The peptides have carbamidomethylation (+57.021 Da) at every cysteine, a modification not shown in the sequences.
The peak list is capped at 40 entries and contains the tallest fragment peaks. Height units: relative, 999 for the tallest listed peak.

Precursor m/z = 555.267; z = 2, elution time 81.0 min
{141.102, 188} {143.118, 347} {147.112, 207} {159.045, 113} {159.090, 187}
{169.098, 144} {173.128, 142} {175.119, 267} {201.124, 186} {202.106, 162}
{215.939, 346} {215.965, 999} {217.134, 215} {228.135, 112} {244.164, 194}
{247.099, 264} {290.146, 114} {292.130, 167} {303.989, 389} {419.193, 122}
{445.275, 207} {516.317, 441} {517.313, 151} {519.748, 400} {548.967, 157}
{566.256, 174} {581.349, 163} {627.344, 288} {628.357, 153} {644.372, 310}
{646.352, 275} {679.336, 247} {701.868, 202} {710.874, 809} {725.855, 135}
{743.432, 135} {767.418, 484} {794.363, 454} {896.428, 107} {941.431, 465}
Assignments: a2 at 141.102, b2 at 169.098, y1 at 175.119, y2 at 290.146, y3 at 419.193, y8^2+ at 519.748, y4 at 566.256, y5 at 679.336, y6 at 794.363, y7 at 941.431
Match: APFDLFEN(+0.98)R - 99%
Calculated mass: 1108.5189 Da
Backbone bonds with an ion: 8 of 8
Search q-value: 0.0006
Precursor neutral mass: 1108.519 Da
Order taken from the database: none

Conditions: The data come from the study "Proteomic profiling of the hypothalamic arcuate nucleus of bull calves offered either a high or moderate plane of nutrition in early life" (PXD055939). Sample source (organism): Bos taurus. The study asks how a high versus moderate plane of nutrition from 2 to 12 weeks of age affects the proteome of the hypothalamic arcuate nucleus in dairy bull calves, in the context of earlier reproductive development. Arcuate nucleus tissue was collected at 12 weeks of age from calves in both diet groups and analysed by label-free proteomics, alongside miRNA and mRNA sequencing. Conditions of this sample: material: hypothalamic arcuate nucleus. Digestion: trypsin. Mass spectrometer Q Exactive HF, fragmentation HCD.